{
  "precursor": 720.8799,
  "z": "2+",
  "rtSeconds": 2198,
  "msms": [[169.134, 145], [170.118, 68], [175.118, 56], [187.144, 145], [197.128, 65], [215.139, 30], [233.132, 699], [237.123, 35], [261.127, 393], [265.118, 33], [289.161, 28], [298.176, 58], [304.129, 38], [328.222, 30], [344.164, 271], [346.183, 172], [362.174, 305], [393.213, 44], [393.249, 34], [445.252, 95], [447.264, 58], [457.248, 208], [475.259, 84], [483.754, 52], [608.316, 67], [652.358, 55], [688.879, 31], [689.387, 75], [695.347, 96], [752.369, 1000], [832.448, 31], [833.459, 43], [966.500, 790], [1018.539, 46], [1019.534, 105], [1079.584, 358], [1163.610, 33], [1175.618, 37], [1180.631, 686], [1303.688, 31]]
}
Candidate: M[Oxidation]ITIK[hydroxyisobutyryl]GSYVGNR (probable)
Elemental formula: C62H105N17O20S
Theoretical neutral mass: 1439.7442 Da
Backbone bonds with an ion: 10 of 11
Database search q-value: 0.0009
Observed mass: 1439.745 Da
Interpreted peaks: 752.369 = y7 | 966.500 = y8 | 233.132 = a2 | 1180.631 = y10 | 261.127 = b2 | 1079.584 = y9 | 362.174 = b3 | 344.164 = b3-H2O | 457.248 = b4-H2O | 346.183 = y3 | 187.144 = int. IT-CO | 695.347 = y6 | 445.252 = y4 | 475.259 = b4 | 689.387 = b5 | 608.316 = y5 | 197.128 = b2-CH4SO | 298.176 = b3-CH4SO | 447.264 = a4 | 175.118 = y1 | 483.754 = y8^2+ | 1163.610 = y10-NH3 | 688.879 = parent-CH4SO^2+ | 328.222 = int. IK[hydroxyisobutyryl] | 215.139 = int. IT | 289.161 = y2

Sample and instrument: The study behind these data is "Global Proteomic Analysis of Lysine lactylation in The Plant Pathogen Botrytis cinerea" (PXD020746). Conditions of this sample: organism: Botrytis cinerea; strain: B05.10; material: mycelium; genotype: wild type; medium: YEPD; extract: anti-lactyllysine enriched tryptic peptides. Protease: trypsin. Recorded with HCD fragmentation (instrument: Q Exactive HF).